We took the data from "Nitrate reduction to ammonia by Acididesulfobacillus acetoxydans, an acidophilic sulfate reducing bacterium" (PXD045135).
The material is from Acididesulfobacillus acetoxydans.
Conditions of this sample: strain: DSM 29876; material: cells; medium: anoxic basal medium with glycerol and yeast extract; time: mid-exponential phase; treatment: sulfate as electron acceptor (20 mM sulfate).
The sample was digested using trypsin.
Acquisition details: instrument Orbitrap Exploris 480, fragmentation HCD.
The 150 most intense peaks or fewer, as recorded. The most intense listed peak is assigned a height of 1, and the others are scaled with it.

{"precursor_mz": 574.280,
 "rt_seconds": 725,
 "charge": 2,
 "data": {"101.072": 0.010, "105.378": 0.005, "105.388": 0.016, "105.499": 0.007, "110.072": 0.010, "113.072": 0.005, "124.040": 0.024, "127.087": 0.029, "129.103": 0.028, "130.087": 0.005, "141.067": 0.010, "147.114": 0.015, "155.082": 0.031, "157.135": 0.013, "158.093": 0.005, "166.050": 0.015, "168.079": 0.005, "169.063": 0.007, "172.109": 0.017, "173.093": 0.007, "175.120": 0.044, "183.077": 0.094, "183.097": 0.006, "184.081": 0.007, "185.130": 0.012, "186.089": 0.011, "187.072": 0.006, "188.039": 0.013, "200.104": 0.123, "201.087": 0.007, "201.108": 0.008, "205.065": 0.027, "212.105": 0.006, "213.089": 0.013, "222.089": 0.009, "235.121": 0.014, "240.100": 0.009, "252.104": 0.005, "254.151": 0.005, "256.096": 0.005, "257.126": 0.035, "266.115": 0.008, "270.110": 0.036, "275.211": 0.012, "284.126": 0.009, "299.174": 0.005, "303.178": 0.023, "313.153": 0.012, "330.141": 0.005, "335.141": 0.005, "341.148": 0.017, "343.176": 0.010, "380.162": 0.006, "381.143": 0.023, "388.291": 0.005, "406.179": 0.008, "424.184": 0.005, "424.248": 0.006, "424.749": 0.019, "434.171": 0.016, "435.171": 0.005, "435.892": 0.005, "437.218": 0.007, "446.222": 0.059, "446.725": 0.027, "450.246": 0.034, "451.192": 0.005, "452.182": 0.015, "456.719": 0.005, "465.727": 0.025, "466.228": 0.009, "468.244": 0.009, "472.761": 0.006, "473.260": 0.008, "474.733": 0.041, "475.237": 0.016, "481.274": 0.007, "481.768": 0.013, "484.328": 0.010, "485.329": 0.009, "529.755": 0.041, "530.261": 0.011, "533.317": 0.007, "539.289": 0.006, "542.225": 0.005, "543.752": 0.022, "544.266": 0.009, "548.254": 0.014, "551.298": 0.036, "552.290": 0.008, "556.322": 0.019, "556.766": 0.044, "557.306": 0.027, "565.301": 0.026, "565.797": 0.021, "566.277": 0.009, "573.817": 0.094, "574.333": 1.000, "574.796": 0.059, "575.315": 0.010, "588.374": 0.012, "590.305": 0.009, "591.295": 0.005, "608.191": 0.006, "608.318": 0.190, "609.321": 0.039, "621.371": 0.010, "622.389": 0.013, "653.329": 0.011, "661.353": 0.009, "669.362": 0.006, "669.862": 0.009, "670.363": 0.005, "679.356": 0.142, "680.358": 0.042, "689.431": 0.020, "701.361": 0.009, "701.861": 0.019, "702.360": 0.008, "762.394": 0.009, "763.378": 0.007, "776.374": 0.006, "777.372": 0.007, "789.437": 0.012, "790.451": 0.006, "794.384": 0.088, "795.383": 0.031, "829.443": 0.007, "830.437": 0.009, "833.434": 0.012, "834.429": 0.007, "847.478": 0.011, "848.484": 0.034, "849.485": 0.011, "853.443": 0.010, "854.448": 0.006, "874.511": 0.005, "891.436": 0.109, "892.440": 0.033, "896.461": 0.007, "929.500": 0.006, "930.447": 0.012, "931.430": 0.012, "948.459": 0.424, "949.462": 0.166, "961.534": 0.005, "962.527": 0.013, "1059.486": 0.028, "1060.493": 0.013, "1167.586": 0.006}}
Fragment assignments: 948.46 is y10, 608.32 is y6, 949.46 is y10 M+1, 679.36 is y7, 200.10 is b2, 891.44 is y9, 183.08 is b2-NH3, 794.38 is y8, 446.22 is y9++, 175.12 is y1, 680.36 is y7 M+1, 529.76 is y11-H2O++, 474.73 is y10++, 609.32 is y6 M+1, 270.11 is int(GPD), 551.30 is y5, 257.13 is b3, 450.25 is y4, 892.44 is y9 M+1, 155.08 is int(GP), 795.38 is y8 M+1, 127.09 is int(GP-CO), 1059.49 is y11-NH3, 446.73 is y9++ M+1, 465.73 is y10-H2O++, 303.18 is y3, 341.15 is int(GPDA), 172.11 is a2, 475.24 is y10++ M+1, 452.18 is b5-NH3, 1060.49 is y11-NH3 M+1, 213.09 is int(PD), 931.43 is y10-NH3, 930.45 is y10-H2O, 186.09 is int(QG), 530.26 is y11-H2O++ M+1, 101.07 is immonium Q, 590.31 is y6-H2O, 240.10 is b3-NH3, 284.13 is int(PDA), 466.23 is y10-H2O++ M+1, 201.11 is b2 M+1, 437.22 is y9-H2O++, 184.08 is b2-NH3 M+1, 776.37 is y8-H2O, 187.07 is int(DA), 591.30 is y6-NH3, 158.09 is y1-NH3, 451.19 is b5-H2O
Candidate: AQGPDAGTFGAR (prob. 99%)
Formula: C48H74N16O17; Calculated mass: 1146.5418 Da; Matched intensity: 50%; From protein: Nicotinate phosphoribosyltransferase (DEACI_0507, A0A8S0Y237); Measured neutral mass: 1146.545 Da; Residues whose order the peaks leave open: A1-Q2, G10-A11